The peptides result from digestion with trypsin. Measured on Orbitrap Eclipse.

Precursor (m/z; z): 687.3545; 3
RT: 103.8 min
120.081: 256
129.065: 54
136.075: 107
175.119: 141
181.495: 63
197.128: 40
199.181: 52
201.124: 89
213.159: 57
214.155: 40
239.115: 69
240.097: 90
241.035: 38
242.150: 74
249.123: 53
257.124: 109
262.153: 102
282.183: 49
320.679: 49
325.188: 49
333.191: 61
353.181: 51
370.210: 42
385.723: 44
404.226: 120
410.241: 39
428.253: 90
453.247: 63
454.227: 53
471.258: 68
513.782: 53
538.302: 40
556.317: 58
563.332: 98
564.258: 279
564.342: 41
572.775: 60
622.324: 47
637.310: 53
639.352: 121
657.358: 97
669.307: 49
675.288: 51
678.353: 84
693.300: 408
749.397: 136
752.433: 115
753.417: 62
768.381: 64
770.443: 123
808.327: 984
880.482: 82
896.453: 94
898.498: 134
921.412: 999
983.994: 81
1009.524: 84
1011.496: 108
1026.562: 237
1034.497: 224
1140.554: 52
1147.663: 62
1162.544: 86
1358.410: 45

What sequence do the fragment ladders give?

Neutral mass 2059.042 Da (precursor m/z 687.3545, 3+).

y ions, from the C-terminus, starting at water plus a proton (19.018):
y1 175.119: +156.101 = R
y2 262.153: +87.034 = S
y3 333.191: +71.038 = A
y4 404.226: +71.035 = A
y5 564.258: +160.032 = C(+57.02)
y6 693.300: +129.042 = E
y7 808.327: +115.027 = D
y8 921.412: +113.085 = L/I
y9 1034.497: +113.085 = L/I
From the final y ion to the whole peptide (MH+): 1025.55 = a gap (residues unknown)

b series, read from the N-terminus, starting from a proton (1.007):
b2 201.124: +200.117 = a gap consistent with L/I + S, or T + V
b4 428.253: +227.129 = a gap consistent with A + R, or L/I + N, or Q + V
b6 657.358: +229.105 = a gap consistent with Q + T
b7 770.443: +113.085 = L/I
b8 898.498: +128.055 = Q
b9 1026.562: +128.064 = Q

What the steps support is [200.117][227.129][229.105]LQQLLDEC[Carbamidomethyl]AASR; they leave the rest open. Any L could be I.

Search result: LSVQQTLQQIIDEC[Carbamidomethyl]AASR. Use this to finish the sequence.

Gap 200.117 -> LS (200.116)
Gap 227.129 -> VQ (227.127)
Gap 229.105 -> QT (229.106)
Its calculated mass is 2059.037 Da, and the precursor gives 2059.042.

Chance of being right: 99%
Peak assignments:
y8	921.41
y7	808.33
y6	693.30
y5	564.26
b9	1026.56
y9	1034.50
y1	175.12
b8	898.50
b7	770.44
b6-H2O	639.35
y4	404.23
b7-H2O	752.43
int QQ	257.12
y2	262.15
b6	657.36
b4	428.25
b2	201.12
int LQ	242.15
int QQTL	471.26
b7-NH3	753.42
y3	333.19
y10-H2O²⁺	572.78
y6-H2O	675.29
b3-H2O	282.18
int LQQ	370.21
int LQ-CO	214.16
b5-H2O	538.30
b4-H2O	410.24